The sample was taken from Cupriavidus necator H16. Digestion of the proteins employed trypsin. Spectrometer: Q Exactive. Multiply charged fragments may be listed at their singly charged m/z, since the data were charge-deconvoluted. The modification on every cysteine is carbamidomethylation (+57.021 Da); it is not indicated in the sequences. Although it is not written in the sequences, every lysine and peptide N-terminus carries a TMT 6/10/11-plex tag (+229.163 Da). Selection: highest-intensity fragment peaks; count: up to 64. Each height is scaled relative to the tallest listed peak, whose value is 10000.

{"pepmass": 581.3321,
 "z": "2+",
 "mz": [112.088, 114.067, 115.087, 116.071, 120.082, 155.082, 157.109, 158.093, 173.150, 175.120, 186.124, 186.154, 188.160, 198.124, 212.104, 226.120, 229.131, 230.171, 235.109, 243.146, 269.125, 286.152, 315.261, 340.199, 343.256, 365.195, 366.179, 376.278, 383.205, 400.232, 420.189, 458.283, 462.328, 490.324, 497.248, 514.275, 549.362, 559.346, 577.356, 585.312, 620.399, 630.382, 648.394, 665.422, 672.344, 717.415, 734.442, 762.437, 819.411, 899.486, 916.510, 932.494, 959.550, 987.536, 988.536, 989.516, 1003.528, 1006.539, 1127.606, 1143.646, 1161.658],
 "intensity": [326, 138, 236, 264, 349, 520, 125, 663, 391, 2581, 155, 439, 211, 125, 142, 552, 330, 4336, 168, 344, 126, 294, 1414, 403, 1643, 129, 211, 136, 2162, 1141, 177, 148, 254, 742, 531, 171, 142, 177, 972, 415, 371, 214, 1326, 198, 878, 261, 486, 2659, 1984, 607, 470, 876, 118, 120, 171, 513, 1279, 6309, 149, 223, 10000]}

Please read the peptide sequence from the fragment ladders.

Given a precursor m/z of 581.3321 and a charge of 2+, the neutral mass equals 1160.650 Da.

y series, C-terminal end first, starting from the mass of water plus a proton (19.018):
y1 175.120: +156.102 = R
y(n) 400.232: +225.112 = a gap that may be P + Q (this step gives no order)
y(n) 514.275: +114.043 = N
y(n) 585.312: +71.037 = A
y(n) 672.344: +87.032 = S
y(n) 819.411: +147.067 = F
Interval from the last y ion to the full peptide (MH+): 342.25 = L/I with the terminal +229.16

b series, read from the N-terminus, beginning at a proton (1.007):
b1 343.256: +342.249 = L/I with the terminal +229.16
b2 490.324: +147.068 = F
b3 577.356: +87.032 = S
b4 648.394: +71.038 = A
b5 762.437: +114.043 = N
b7 916.510: +154.073 = a gap that may be G + P (this step gives no order)
From the last b ion to the whole peptide (MH+ - H2O): 227.14 = a gap that may be A + R, or L/I + N, or Q + V (this step gives no order)

b 916.510 plus y 175.120 differs from the neutral mass plus two protons by 71.03 = A

These singly charged ions give only part of the sequence: LFSAN[gap 154.073]AR. Each L may be isoleucine.

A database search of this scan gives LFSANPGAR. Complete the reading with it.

PG weighs 154.074, for the gap of 154.073.
Its calculated mass is 1160.650 Da, and the precursor gives 1160.650.

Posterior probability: 0.99
Peak assignments:
prec 1161.66
tag ion 230.17
b_5 762.44
y_1 175.12
y_4-NH3 383.21
y_8 819.41
b_1 343.26
a_1 315.26
b_4 648.39
y_4 400.23
b_3 577.36
y_7 672.34
b_2 490.32
y_1-NH3 158.09
b_7-NH3 899.49
internal PGA 226.12
y_5-NH3 497.25
internal PG 155.08
a_5 734.44
b_7 916.51
y_6 585.31
a_4 620.40
imm F 120.08
y_2-NH3 229.13
imm R-NH3 112.09
y_3-NH3 286.15
a_2 462.33
b_4-H2O 630.38
b_3-H2O 559.35
internal FSAN 420.19
y_5 514.28
internal FS 235.11
internal NP 212.10
a_3 549.36
internal NPG 269.13
y_1-H2O 157.11